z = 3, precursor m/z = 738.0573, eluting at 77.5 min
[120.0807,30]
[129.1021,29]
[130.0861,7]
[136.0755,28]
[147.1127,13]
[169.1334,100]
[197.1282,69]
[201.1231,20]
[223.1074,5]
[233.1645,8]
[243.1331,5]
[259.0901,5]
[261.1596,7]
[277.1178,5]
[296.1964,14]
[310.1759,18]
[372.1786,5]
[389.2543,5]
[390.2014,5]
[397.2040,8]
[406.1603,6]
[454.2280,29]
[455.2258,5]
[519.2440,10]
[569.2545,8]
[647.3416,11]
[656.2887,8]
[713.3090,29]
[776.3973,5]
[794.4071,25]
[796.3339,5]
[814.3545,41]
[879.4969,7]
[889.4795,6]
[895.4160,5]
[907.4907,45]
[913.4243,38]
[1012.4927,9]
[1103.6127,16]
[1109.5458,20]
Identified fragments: 169.1334: int PV-CO, 197.1282: int PV, 907.4907: b7, 814.3545: y8, 913.4243: y9, 120.0807: immonium F, 713.3090: y7, 129.1021: y1-H2O, 454.2280: y4, 136.0755: immonium Y, 794.4071: b6, 1109.5458: y11, 201.1231: int VT, 310.1759: y2, 1103.6127: b9, 296.1964: int VPV, 147.1127: y1, 647.3416: b5, 519.2440: int FLEE, 1012.4927: y10, 397.2040: y3, 569.2545: y5, 656.2887: y6, 233.1645: int FL-CO, 130.0861: y1-NH3, 879.4969: a7, 261.1596: int FL, 889.4795: b7-H2O, 406.1603: int EEF, 372.1786: int LEE, 390.2014: int FLE, 243.1331: int LE, 895.4160: y9-H2O, 389.2543: b3, 776.3973: b6-H2O, 259.0901: int EE, 277.1178: int EF
Proposed peptide: KFLEEFLPVPVVTGSDGSYK
Certainty: confident
Runners-up: -
PTMs: none; Formula: C104H158N22O31; Calculated mass: 2211.1463 Da; Error: +1.7 ppm; Bonds covered: 15 of 19; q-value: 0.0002; Order not shown by the fragments: K1-L3, P8-V9

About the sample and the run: This one is from Treponema denticola ATCC 35405. Sample conditions: strain: ATCC 35405. Peptides were produced with trypsin as the protease. Data were collected on Q Exactive.